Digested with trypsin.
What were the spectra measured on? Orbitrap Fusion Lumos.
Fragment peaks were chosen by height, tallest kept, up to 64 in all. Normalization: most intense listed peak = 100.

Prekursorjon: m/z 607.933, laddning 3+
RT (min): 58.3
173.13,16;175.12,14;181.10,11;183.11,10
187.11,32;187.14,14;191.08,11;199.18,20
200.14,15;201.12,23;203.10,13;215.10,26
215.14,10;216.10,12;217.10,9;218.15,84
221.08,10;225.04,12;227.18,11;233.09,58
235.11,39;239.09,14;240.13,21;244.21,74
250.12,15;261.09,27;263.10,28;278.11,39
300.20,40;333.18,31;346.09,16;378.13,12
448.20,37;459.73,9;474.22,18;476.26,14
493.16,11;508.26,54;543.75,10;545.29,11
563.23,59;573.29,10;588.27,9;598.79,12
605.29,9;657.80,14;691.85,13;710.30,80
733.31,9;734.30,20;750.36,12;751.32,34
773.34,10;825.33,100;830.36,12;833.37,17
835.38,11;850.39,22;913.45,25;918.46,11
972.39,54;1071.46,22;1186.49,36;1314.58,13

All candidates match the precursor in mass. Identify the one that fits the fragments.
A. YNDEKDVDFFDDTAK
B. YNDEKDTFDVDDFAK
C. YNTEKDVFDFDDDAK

The peptide is YNTEKDVFDFDDDAK (C).

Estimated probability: 99%
Peak assignments:
187.11	int DV-CO
200.14	y2-H2O
201.12	y2-NH3
215.10	int DV
216.10	int NT
218.15	y2
235.11	int FD-CO
250.12	a2
261.09	b2-NH3
263.10	int FD
278.11	b2
333.18	y3
346.09	int DDD
378.13	int DFD
448.20	y4
474.22	int TEKD
493.16	int DFDD
563.23	y5
657.80	y11++
710.30	y6
733.31	b6-H2O
734.30	b6-NH3
751.32	b6
825.33	y7
833.37	b7-NH3
850.39	b7
972.39	y8
1071.46	y9
1186.49	y10
1314.58	y11